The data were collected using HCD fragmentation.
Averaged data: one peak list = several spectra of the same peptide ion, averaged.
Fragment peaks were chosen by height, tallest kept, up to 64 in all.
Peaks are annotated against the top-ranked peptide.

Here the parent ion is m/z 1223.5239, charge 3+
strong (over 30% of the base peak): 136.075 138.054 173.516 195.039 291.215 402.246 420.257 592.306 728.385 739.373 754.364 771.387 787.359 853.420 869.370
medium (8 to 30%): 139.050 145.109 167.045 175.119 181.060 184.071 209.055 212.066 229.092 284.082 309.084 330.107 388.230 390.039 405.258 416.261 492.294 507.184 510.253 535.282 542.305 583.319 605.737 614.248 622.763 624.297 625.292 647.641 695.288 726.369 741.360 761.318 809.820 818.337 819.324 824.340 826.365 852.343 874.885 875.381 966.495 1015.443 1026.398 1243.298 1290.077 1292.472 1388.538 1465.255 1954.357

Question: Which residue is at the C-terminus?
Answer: Residue: lysine (K).

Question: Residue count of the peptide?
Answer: 28 residues.

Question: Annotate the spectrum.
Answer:
  291.22 y1 +K[iTRAQ4plex]
  420.26 y2 +E
  535.28 y3 +D
  592.31 y4 +G
  739.37 y5 +F
  853.42 y6 +N
  966.50 y7 +I
  510.25 b3 +[iTRAQ4plex]-HNN
  624.30 b4 +N
  787.36 b5 +Y
  1015.44 b7 +NN
  622.76 b9(2+) +ND
  761.32 b11(2+) +YN
  818.34 b12(2+) +N
  874.89 b13(2+) +I
  402.25 y2-H2O
  614.25 b9-NH3(2+)
  695.29 b10-H2O(2+)
  809.82 b12-NH3(2+)
  229.09 internal NN
  507.18 internal NNDY
  136.08 imm. Y
  145.11 whole tag
  625.29 b4 iso1
  875.38 b13(2+) iso1

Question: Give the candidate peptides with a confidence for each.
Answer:
- [iTRAQ4plex]-HNNNYNNNDYNNIC[Carbamidomethyl]SSNNYDNINFGDEK[iTRAQ4plex] [secure, 99%]

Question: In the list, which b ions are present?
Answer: b3, b4, b5, b7, b9, b11, b12 and b13.

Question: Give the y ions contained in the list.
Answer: y1, y2, y3, y4, y5, y6 and y7.

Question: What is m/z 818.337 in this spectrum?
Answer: The ion b12(2+) gives the peak at m/z 818.337; it corresponds to the first 12 residues (HNNNYNNNDYNN), charge 2+.